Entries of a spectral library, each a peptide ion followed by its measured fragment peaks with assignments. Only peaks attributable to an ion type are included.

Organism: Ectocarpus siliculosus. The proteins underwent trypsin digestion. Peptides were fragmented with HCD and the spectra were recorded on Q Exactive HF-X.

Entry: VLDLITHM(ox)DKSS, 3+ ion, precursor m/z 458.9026
```text
• 110.072 — 11 "immonium H",
• 185.165 — 100 "a2",
• 193.082 — 12 "y2",
• 213.160 — 27 "b2",
• 411.177 — 10 "y7++",
• 467.719 — 9 "y8++",
• 549.777 — 9 "y10-CH4SO++",
• 581.776 — 16 "y10++",
• 583.241 — 9 "y5",
• 638.314 — 12 "y11++",
• 720.299 — 11 "y6",
• 757.347 — 11 "y7-CH4SO",
• 821.345 — 25 "y7"
```
Probability: 0.99

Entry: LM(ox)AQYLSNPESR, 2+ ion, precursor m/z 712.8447
```text
• 102.056 — 13 "immonium E",
• 136.076 — 30 "immonium Y",
• 175.119 — 29 "y1",
• 197.129 — 22 "b2-CH4SO",
• 261.127 — 61 "b2",
• 262.152 — 23 "y2",
• 332.164 — 26 "b3",
• 347.140 — 14 "int M(ox)AQ",
• 460.224 — 11 "b4",
• 488.247 — 38 "y4",
• 602.292 — 19 "y5",
• 605.271 — 12 "b5-H2O",
• 623.288 — 10 "b5",
• 689.325 — 69 "y6",
• 802.408 — 64 "y7",
• 965.468 — 70 "y8",
• 1093.526 — 29 "y9",
• 1164.565 — 100 "y10"
```
Probability: 0.99

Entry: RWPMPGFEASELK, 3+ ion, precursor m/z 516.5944
```text
• 120.081 — 100 "immonium F",
• 129.103 — 24 "y1-H2O",
• 130.087 — 16 "y1-NH3",
• 147.113 — 27 "y1",
• 220.624 — 11 "b3++",
• 260.197 — 32 "y2",
• 274.156 — 10 "y5++",
• 343.188 — 42 "b2",
• 431.193 — 10 "int PGFE",
• 476.271 — 19 "y4",
• 489.251 — 25 "y9++",
• 543.287 — 43 "a4",
• 547.309 — 38 "y5",
• 571.282 — 93 "b4",
• 658.341 — 8 "y6-H2O",
• 676.355 — 26 "y6",
• 725.355 — 40 "b6",
• 823.420 — 12 "y7",
• 880.441 — 25 "y8",
• 977.494 — 22 "y9"
```
Probability: 0.99

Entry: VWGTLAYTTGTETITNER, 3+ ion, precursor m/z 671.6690
```text
• 159.092 — 27 "immonium W",
• 175.120 — 28 "y1",
• 258.161 — 39 "a2",
• 286.154 — 34 "b2",
• 418.203 — 24 "y3",
• 519.253 — 100 "y4",
• 610.335 — 13 "b6-H2O",
• 628.349 — 14 "b6",
• 632.337 — 42 "y5",
• 733.384 — 81 "y6",
• 862.427 — 38 "y7",
• 963.475 — 19 "y8",
• 1002.488 — 20 "y9-H2O",
• 1020.496 — 41 "y9",
• 1103.535 — 18 "y10-H2O",
• 1121.544 — 17 "y10",
• 1204.583 — 16 "y11-H2O",
• 1222.592 — 11 "y11"
```
Probability: 0.99

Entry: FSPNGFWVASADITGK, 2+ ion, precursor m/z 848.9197
```text
• 120.081 — 89 "immonium F",
• 129.103 — 52 "y1-H2O",
• 130.087 — 20 "y1-NH3",
• 147.113 — 37 "y1",
• 159.092 — 25 "immonium W",
• 184.109 — 13 "int PN-CO",
• 204.135 — 28 "y2",
• 207.113 — 28 "a2",
• 212.103 — 62 "int PN",
• 215.139 — 13 "int IT",
• 235.109 — 20 "b2",
• 269.125 — 44 "int PNG",
• 305.182 — 46 "y3",
• 416.196 — 36 "int PNGF",
• 418.266 — 27 "y4",
• 503.226 — 13 "b5",
• 533.297 — 19 "y5",
• 602.274 — 18 "int PNGFW",
• 604.337 — 16 "y6",
• 691.364 — 44 "y7",
• 701.343 — 19 "int PNGFWV",
• 722.868 — 13 "y14-H2O++",
• 723.363 — 20 "y14-NH3++",
• 731.870 — 66 "y14++",
• 762.400 — 100 "y8",
• 861.470 — 73 "y9",
• 1047.547 — 87 "y10",
• 1194.615 — 15 "y11",
• 1251.643 — 28 "y12",
• 1365.672 — 17 "y13",
• 1462.737 — 14 "y14"
```
Probability: 0.99